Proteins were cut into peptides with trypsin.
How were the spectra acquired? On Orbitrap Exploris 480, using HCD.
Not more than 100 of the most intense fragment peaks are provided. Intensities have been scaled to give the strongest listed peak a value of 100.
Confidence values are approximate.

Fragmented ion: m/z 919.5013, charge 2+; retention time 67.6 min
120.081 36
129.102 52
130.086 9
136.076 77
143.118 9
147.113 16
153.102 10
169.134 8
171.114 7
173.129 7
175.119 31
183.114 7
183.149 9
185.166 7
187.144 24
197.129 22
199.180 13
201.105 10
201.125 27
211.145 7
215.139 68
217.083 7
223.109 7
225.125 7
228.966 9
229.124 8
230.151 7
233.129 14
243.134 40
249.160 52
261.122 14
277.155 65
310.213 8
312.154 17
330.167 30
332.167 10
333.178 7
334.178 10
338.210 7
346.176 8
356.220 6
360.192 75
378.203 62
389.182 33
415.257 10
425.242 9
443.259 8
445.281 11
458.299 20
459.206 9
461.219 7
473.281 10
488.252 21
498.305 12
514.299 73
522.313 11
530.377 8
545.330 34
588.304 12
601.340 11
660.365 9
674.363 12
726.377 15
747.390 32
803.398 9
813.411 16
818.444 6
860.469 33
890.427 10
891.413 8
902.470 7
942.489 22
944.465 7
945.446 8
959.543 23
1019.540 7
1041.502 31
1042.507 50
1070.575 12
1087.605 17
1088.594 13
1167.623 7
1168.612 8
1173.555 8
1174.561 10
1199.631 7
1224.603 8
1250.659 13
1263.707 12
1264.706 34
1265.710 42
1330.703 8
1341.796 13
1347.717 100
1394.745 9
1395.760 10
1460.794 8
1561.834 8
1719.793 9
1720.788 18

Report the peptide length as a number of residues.
Length: 16 residues.

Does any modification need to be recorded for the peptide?
The answer is no.

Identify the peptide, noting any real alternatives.
YLTLPYQVISDSPTIK 0.99

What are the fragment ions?
  1347.717 y12
  136.076 Imm-Y
  360.192 b3-H2O
  277.155 b2
  378.203 b3
  129.102 y1-H2O
  249.160 a2
  545.330 y5
  389.182 internal-PYQ
  860.469 y8
  747.390 y7
  959.543 y9
  488.252 internal-PYQV
  458.299 y4
  1087.605 y10
  147.113 y1
  1250.659 y11
  674.363 y12^2
  1070.575 y10-NH3
  601.340 internal-PYQVI
  473.281 b4-H2O
  660.365 y6
  130.086 y1-NH3
  1561.834 y14
  1460.794 y13
  1330.703 y12-NH3

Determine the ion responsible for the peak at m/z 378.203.
m/z 378.203 represents b3, namely the first 3 residues (YLT), charge 1+.

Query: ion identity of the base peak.
m/z 1347.717 corresponds to y12, i.e. the last 12 residues (PYQVISDSPTIK), charge 1+.

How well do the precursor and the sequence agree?
The calculated m/z equals 919.5009; accordingly, the error equals +0.4 ppm.